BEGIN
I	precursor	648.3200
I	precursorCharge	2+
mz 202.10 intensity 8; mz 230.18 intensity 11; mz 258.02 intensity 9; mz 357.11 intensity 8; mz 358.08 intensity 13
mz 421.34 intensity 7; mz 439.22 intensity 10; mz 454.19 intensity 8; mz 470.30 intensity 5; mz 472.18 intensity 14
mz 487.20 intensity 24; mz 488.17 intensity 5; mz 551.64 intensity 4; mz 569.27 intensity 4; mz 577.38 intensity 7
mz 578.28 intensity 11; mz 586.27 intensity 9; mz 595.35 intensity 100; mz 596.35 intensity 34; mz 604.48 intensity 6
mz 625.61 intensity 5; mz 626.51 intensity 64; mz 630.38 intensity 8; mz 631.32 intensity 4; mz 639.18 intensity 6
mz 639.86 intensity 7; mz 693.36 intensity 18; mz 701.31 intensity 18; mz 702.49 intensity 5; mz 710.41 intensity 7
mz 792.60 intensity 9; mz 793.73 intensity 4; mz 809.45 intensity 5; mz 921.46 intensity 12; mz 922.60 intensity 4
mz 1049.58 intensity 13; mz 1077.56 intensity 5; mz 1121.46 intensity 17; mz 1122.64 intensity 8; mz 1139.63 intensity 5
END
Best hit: [+57.0215]-TAQEVDTYRR
Assignment confidence: moderate, 75%
Close rivals: n/a
Measured neutral mass: 1294.625 Da
Labelled peaks: a2 (202.10), b2 (230.18), b3 (358.08), b4 (487.20), b4 iso1 (488.17), y4-H2O (577.38), y4-NH3 (578.28), b5 (586.27), y4 (595.35), y4 iso1 (596.35), y5-NH3 (693.36), b6 (701.31), b6 iso1 (702.49), y5 (710.41), y6 (809.45), y7-NH3 (921.46), y7-NH3 iso1 (922.60), y8-NH3 (1049.58), b9 (1121.46), b9 iso1 (1122.64)

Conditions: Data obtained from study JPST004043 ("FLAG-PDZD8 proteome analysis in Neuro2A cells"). The sample was taken from Mus musculus. Recorded for this sample: strain: Neuro2A; material: anti-FLAG immunoprecipitate from whole cell extract; extract: anti-FLAG affinity purification, SDS-PAGE. Proteolytic enzyme: trypsin. The mass spectrometer was LTQ Orbitrap. Fragment m/z values are accurate only to about 0.5.